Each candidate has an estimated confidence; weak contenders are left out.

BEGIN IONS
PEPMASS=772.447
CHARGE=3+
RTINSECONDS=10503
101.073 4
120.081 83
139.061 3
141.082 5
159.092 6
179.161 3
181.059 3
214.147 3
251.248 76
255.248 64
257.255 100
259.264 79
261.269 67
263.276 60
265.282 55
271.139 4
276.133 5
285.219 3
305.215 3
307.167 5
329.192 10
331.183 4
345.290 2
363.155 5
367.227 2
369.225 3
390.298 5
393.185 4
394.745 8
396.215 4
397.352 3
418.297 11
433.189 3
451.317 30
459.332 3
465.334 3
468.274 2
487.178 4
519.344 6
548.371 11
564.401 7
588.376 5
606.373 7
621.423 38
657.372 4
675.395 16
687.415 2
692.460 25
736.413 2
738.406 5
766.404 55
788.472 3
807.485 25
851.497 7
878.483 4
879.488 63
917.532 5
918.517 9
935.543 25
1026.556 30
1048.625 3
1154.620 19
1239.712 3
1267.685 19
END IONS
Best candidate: [TMTpro]-ITSC[Carbamidomethyl]IFQLLQDAGIK[TMTpro] (high)
Modifications: a TMTpro tag on the N-terminus, carbamidomethylation on C4 and a TMTpro tag on K15; Monoisotopic mass: 2314.3216 Da; Bonds covered: 14 of 14; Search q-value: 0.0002
Peak assignments: 120.081 -> imm F, 276.133 -> internal FQ, 305.215 -> intact tag, 390.298 -> a1, 418.297 -> b1, 451.317 -> y1, 468.274 -> y6 2+, 519.344 -> b2, 564.401 -> y2, 606.373 -> b3, 621.423 -> y3, 692.460 -> y4, 738.406 -> a4, 766.404 -> b4, 807.485 -> y5, 851.497 -> a5, 879.488 -> b5, 917.532 -> y6-H2O, 918.517 -> y6-NH3, 935.543 -> y6, 1026.556 -> b6, 1048.625 -> y7, 1154.620 -> b7

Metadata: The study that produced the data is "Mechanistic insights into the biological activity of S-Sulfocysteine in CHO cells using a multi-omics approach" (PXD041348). Material from Cricetulus griseus was analysed. Digestion was done with trypsin. Measurements were performed with timsTOF Pro as the instrument.